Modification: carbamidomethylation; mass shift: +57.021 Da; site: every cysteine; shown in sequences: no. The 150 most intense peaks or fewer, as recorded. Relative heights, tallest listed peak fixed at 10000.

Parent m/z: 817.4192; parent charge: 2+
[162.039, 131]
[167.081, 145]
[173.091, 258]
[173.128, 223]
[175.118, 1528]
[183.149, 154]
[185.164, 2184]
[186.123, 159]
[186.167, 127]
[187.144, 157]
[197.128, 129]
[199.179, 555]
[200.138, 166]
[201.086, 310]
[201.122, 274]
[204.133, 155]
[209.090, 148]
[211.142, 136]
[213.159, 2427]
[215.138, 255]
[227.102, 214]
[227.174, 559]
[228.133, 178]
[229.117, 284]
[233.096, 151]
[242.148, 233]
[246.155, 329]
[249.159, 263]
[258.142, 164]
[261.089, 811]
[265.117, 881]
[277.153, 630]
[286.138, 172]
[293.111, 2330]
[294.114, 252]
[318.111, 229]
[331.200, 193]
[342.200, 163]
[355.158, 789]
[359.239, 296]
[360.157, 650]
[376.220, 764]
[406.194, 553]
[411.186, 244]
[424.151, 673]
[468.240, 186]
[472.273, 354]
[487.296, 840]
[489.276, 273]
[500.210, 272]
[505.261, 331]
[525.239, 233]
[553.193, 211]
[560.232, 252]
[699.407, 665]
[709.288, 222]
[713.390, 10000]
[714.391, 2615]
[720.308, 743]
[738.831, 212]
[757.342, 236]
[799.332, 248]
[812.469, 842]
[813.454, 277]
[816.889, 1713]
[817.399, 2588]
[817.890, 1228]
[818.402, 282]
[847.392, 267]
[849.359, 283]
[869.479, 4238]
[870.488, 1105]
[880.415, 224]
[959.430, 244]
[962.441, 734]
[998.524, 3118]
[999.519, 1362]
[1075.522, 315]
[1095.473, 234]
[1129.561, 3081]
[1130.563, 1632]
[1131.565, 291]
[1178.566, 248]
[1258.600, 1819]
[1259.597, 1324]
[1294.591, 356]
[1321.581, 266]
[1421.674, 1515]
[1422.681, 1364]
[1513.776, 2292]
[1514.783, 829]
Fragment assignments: y1+ +R (175.118), y2+ +A (246.155), y3+ +I (359.239), y4+ +Q (487.296), y6+ +PE (713.390), y7+ +V (812.469), y8+ +G (869.479), y9+ +E (998.524), y10+ +M (1129.561), y11+ +E (1258.600), y12+ +Y (1421.674), b2+ +VL (213.159), b3+ +Y (376.220), b4+ +E (505.261), a2+ (185.164), int. VP (197.128), int. PE-H2O (209.090), int. PE (227.102), int. EM-CO (233.096), int. QI (242.148), int. LY-CO (249.159), int. EM (261.089), int. YE-CO (265.117), int. LY (277.153), int. EGV (286.138), int. YE (293.111), int. MEG (318.111), int. PEQ (355.158), int. LYE (406.194), int. YEM (424.151), int. PEQI (468.240), int. YEME (553.193), a2+ isotope (186.167), int. YE isotope (294.114), y6+ isotope (714.391), y8+ isotope (870.488), y9+ isotope (999.519), y10+ isotope (1130.563), y10+ 2nd isotope (1131.565), y11+ isotope (1259.597), y12+ isotope (1422.681)
Likeliest peptide: VLYEMEGVPEQIAR
Match probability: 0.99
Molecular formula: C72H116N18O23S
Calculated monoisotopic mass: 1632.8181 Da
Precursor error: +3.5 ppm
Bond coverage: 11 of 13
Measured neutral mass: 1632.824 Da

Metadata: Proteins were proteolysed with trypsin. The peptides were measured on Q Exactive.